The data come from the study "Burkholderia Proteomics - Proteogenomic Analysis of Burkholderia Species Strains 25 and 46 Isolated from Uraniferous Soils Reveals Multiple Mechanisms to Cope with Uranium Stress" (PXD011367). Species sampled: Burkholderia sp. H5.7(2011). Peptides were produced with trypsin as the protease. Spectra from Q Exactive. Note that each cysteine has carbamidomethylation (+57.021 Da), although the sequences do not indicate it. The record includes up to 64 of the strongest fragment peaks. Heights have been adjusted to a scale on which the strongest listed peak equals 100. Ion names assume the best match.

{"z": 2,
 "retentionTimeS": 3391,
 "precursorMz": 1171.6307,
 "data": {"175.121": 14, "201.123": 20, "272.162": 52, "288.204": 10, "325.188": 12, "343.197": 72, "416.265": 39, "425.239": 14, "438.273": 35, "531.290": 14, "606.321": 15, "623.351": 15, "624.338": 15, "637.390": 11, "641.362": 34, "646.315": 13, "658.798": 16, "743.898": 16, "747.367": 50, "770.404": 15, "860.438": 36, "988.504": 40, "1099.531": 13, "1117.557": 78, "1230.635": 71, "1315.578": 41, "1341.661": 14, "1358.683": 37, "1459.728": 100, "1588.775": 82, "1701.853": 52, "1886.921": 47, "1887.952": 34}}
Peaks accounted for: y_1 +R (175.121); y_2 +L (288.204); y_3 +Q (416.265); y_4 +D (531.290); y_5 +D (646.315); y_6 +T (747.367); y_7 +L (860.438); y_8 +Q (988.504); y_9 +E (1117.557); y_10 +I (1230.635); y_11 +Q (1358.683); y_12 +T (1459.728); y_13 +E (1588.775); y_14 +L (1701.853); y_16 +NA (1886.921); b_2 +TV (201.123); b_3 +A (272.162); b_4 +A (343.197); b_7 +INA (641.362); y_9-H2O (1099.531); y_11-NH3 (1341.661); b_4-H2O (325.188); b_5-H2O (438.273); b_7-H2O (623.351); b_7-NH3 (624.338)
Proposed peptides: {"TVAAINALETQIEQLTDDQLR": "fairly confident"}
PTMs: none | Elemental formula: C99H168N28O37 | Monoisotopic mass: 2341.2125 Da | Share of listed intensity explained: 86% | Bond coverage: 18 of 20 | Source protein: Protein translocase subunit SecA (secA, A0A103QNP4) | Precursor neutral mass: 2341.247 Da